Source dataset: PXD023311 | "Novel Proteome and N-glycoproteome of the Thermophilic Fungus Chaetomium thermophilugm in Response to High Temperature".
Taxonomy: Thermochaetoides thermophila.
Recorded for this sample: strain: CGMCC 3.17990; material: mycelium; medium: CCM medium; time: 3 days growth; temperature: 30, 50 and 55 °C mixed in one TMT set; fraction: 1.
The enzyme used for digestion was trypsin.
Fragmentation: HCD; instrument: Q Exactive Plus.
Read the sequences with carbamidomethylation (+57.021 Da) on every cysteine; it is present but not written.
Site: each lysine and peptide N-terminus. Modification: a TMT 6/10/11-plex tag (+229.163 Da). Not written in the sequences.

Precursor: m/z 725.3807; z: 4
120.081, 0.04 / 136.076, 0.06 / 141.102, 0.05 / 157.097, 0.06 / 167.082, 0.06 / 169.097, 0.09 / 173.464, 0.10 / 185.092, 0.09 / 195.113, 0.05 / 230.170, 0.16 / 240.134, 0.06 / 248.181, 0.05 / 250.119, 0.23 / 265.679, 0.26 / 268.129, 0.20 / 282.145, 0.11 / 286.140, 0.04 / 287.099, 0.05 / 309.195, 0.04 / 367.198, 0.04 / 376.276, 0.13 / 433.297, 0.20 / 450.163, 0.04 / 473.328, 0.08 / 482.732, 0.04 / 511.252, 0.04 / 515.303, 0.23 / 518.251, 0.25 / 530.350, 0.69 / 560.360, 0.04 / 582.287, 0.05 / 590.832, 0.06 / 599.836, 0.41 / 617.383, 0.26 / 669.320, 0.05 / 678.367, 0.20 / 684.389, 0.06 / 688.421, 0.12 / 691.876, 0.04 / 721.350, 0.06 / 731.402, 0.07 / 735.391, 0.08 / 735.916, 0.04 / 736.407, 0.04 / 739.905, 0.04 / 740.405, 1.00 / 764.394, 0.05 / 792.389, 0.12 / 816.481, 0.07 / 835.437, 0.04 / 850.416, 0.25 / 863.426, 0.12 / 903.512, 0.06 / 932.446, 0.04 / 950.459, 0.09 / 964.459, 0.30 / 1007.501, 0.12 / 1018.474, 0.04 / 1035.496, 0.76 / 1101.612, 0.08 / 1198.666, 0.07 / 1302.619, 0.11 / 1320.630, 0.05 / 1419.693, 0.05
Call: DGIYGDNAPSTVPPSPPTSGAASPGK, very high, 99%
PTMs: only the fixed ones
Molecular formula: C121[13C]8H202N30[15N]2O43
Theoretical neutral mass: 2897.4813 Da
Share of listed intensity explained: 80%
Backbone bonds with an ion: 18 of 25
Source protein: Ysc84 actin-binding domain-containing protein (CTHT_0020290, G0S3A4)
Location: 156-181
Organism: Chaetomium thermophilum
Neutral mass: 2897.494 Da
Order taken from the database: D1-I3, P9-T11, P14-S15, P17-T18, G20-A21
Peak assignments: immonium Y (136.076), int AP-CO (141.102), int PS-CO (157.097), int PS-H2O (167.082), int AP (169.097), int PS (185.092), int PP (195.113), whole tag (230.170), y_3++ (265.679), int PST-H2O (268.129), int PPS (282.145), int PST (286.140), int GDN (287.099), y_4++ (309.195), y_1+ (376.276), y_2+ (433.297), int YGDN (450.163), int PPTSGA (511.252), b_3+ (515.303), y_3+ (530.350), y_11-H2O++ (590.832), y_11++ (599.836), y_4+ (617.383), b_4+ (678.367), y_5+ (688.421), y_13++ (691.876), y_14-H2O++ (731.402), b_5+ (735.391), y_14++ (740.405), y_7+ (816.481), b_6+ (850.416), y_8+ (903.512), b_7+ (964.459), a_8+ (1007.501), b_8-NH3+ (1018.474), b_8+ (1035.496), y_10+ (1101.612), y_11+ (1198.666), b_11-H2O+ (1302.619), b_11+ (1320.630), b_12+ (1419.693)